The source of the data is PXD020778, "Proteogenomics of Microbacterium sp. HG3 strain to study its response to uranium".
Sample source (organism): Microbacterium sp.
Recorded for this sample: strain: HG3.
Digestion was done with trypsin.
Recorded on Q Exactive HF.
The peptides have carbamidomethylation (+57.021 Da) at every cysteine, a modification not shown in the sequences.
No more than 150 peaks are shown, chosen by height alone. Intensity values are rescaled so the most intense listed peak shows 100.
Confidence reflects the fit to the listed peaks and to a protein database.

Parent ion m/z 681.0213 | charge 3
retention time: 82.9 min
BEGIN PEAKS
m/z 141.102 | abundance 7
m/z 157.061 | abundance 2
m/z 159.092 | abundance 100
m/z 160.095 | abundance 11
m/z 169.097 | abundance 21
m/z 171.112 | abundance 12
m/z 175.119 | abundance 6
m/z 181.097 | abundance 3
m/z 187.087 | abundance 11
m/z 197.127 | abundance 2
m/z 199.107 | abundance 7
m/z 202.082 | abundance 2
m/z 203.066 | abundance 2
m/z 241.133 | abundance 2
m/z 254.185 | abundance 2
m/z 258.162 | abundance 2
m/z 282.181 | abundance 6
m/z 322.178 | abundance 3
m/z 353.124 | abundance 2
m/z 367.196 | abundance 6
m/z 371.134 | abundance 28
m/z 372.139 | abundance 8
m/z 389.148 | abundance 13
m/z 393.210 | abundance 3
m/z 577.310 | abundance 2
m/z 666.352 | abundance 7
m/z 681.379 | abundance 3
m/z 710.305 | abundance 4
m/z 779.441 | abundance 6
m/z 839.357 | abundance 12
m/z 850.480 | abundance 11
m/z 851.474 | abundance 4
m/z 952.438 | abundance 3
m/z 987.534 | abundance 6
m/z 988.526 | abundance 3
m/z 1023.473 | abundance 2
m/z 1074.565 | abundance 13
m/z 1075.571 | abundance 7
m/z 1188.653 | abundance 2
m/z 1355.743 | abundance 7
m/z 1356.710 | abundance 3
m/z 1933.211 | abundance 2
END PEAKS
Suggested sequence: DSWVPTPALSHAILTYNR
Estimated probability: 99%
Formula: C93H141N25O27
Mass error: -0.4 ppm
Neutral mass: 2040.042 Da
Residues the ladder does not order: D1-S2, V4-T6, P7-L9, L14-N17
Fragment ions: 141.102 = int PA-CO, 159.092 = imm W, 160.095 = imm W 13C, 169.097 = int PA, 171.112 = int PT-CO, 175.119 = y1+, 181.097 = int PT-H2O, 197.127 = int VP, 199.107 = int PT, 203.066 = b2+, 282.181 = int PAL, 367.196 = int PTPA, 371.134 = b3-H2O+, 372.139 = b3-H2O+ 13C, 389.148 = b3+, 577.310 = int PALSHA, 666.352 = y5+, 779.441 = y6+, 850.480 = y7+, 987.534 = y8+, 1074.565 = y9+, 1075.571 = y9+ 13C, 1355.743 = y12+